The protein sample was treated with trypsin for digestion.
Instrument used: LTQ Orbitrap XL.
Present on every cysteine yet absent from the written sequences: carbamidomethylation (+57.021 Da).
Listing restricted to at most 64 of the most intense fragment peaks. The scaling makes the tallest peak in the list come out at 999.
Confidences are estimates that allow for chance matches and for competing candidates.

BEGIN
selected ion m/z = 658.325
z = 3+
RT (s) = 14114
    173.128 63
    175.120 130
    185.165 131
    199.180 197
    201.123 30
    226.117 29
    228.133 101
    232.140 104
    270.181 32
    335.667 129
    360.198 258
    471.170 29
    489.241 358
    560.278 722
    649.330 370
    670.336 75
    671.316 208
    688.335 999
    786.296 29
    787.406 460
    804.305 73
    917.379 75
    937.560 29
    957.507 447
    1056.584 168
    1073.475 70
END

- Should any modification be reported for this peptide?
  The answer is no.

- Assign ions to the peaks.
  175.120 -> y(1) +R, 232.140 -> y(2) +G, 360.198 -> y(3) +Q, 489.241 -> y(4) +E, 560.278 -> y(5) +A, 688.335 -> y(6) +Q, 787.406 -> y(7) +V, 957.507 -> y(9) +GL, 1056.584 -> y(10) +V, 804.305 -> b(6), 917.379 -> b(7) +I, 1073.475 -> b(9) +VG, 671.316 -> y(6)-17, 335.667 -> y(6)-18^2, 786.296 -> b(6)-18, 228.133 -> VQ internal, 270.181 -> IVG internal, 471.170 -> CFY internal

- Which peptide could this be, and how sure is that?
  1. TTCFYMIVGLVQAEQGR, very high